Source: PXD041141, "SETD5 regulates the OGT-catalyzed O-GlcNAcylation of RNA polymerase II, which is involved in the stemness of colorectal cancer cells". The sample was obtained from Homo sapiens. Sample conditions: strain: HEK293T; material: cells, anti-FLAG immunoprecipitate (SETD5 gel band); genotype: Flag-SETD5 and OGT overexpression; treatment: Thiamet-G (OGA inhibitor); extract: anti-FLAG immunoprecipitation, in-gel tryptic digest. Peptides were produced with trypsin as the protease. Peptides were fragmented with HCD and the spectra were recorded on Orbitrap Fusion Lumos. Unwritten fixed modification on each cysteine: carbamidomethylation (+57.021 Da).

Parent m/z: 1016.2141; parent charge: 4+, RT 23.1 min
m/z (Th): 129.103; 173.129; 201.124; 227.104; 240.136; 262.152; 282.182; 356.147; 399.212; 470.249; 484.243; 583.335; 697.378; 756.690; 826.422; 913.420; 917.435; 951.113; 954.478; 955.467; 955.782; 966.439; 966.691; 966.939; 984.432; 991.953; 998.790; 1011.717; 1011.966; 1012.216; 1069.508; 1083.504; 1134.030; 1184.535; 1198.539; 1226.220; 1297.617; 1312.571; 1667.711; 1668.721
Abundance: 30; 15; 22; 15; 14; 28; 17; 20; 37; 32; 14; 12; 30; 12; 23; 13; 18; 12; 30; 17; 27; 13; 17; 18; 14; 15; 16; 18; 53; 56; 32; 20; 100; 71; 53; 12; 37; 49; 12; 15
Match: VTVSSDHEEVDNPEEKPEEEKEEVIDDQENLAHSR (99%)
Elemental formula: C167H261N47O71
Precursor mass error: +0.4 ppm
Cleavages seen: 17 of 34
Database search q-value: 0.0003
Protein's organism: Homo sapiens
Order not shown by the fragments: V1-T2, V3-E9, P13-E15, P17-V24, S34-R35
What each peak is:
262.152: y2
399.212: y3
470.249: y4
583.335: y5
697.378: y6
826.422: y7
954.478: y8
1069.508: y9
1184.535: y10
1297.617: y11
1134.030: y19^2+
917.435: y23^3+
201.124: b2
984.432: b9
1083.504: b10
1198.539: b11
1312.571: b12
1667.711: b15
282.182: b3-H2O
173.129: a2
1011.717: precursor-H2O^4+
1011.966: precursor-NH3^4+
227.104: int PE
356.147: int PEE
484.243: int PEEK
1012.216: precursor-NH3^4+ isotope
1668.721: b15 isotope